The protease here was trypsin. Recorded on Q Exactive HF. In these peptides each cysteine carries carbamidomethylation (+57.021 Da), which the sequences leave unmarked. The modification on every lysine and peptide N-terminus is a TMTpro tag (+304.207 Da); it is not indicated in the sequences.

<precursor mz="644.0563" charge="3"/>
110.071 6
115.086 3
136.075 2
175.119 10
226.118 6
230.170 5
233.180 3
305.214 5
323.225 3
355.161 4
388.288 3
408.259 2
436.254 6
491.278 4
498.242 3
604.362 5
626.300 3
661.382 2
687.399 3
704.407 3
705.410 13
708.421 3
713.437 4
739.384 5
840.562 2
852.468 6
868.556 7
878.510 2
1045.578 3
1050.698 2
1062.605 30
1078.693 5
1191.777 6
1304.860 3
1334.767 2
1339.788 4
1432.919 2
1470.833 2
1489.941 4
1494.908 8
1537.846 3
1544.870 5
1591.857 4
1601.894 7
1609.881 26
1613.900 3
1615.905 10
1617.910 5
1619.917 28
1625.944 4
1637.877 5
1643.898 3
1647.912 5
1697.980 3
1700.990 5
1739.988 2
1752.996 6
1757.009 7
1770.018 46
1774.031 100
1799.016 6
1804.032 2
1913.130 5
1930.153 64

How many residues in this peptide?
11 amino acid residues.

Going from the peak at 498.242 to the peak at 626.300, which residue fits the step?
Taking the difference yields 128.058, in agreement with glutamine (Q), residue mass 128.059.

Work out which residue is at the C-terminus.
Arginine [R].

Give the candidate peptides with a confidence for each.
MKPILLQGHER (confident, 99%)

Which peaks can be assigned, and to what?
immonium H 110.071
y1 175.119
intact tag 305.214
a1 408.259
b1 436.254
y4 498.242
y5 626.300
y6 739.384
a2 840.562
y7 852.468
b2 868.556
y9-17 1045.578
a4 1050.698
y9 1062.605
b4 1078.693
b5 1191.777
b6 1304.860
b7 1432.919
b8 1489.941
y10 1494.908
precursor 1930.153